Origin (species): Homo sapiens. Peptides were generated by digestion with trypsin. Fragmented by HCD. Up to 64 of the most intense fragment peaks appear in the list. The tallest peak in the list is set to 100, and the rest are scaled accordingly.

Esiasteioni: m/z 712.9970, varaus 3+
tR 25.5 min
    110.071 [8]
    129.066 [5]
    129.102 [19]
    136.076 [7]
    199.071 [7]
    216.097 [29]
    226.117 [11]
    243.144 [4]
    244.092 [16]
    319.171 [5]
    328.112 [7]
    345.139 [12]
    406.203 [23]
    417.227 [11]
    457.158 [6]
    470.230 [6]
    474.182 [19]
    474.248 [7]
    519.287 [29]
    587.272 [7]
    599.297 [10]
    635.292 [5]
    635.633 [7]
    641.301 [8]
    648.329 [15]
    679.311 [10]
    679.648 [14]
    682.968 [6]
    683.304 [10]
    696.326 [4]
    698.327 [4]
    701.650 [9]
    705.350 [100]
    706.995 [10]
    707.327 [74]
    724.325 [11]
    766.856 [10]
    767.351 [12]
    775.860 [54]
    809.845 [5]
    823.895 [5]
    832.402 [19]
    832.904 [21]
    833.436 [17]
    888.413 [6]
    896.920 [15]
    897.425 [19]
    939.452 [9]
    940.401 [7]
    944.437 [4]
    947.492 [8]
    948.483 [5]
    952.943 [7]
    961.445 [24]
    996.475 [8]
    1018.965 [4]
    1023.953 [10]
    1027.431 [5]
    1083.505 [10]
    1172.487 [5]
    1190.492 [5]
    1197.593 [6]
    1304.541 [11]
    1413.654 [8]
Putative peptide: TNEEIHSESYNKGEISSGR
ID confidence: confident, 99%
Not ruled out: none
Monoisotopic mass: 2135.9720 Da
Error: -1.3 ppm
Bonds covered: 15 of 18
Protein: Biorientation of chromosomes in cell division protein 1-like 1 (BOD1L1, Q8NFC6)
Location: 2724-2742
Species: Homo sapiens
Residues the ladder does not order: S7-E8, S17-R19
Ions assigned: y7 705.350, y13²⁺ 707.327, y14²⁺ 775.860, y5 519.287, b2 216.097, y17²⁺ 961.445, y4 406.203, y15²⁺ isotope 832.904, b4 474.182, y15²⁺ 832.402, y16²⁺ isotope 897.425, NE internal 244.092, y6 648.329, y16²⁺ 896.920, y18³⁺ isotope 679.648, b3 345.139, y14-NH3²⁺ 767.351, y8²⁺ 417.227, b6 724.325, b11 1304.541, y11²⁺ 599.297, y14-H2O²⁺ 766.856, y18³⁺ 679.311, precursor-H2O³⁺ 706.995, y13 1413.654, y17³⁺ 641.301, imm(H) 110.071, y9 947.492, b8 940.401, imm(Y) 136.076, y9²⁺ 474.248, b3-NH3 328.112, b2-NH3 199.071, y16-NH3²⁺ 888.413, b4-NH3 457.158, y11 1197.593, b10-H2O 1172.487, b14²⁺ 809.845, b9 1027.431, y3 319.171, b10 1190.492, y15-NH3²⁺ 823.895, a6 696.326, NK internal 243.144, y13-H2O²⁺ 698.327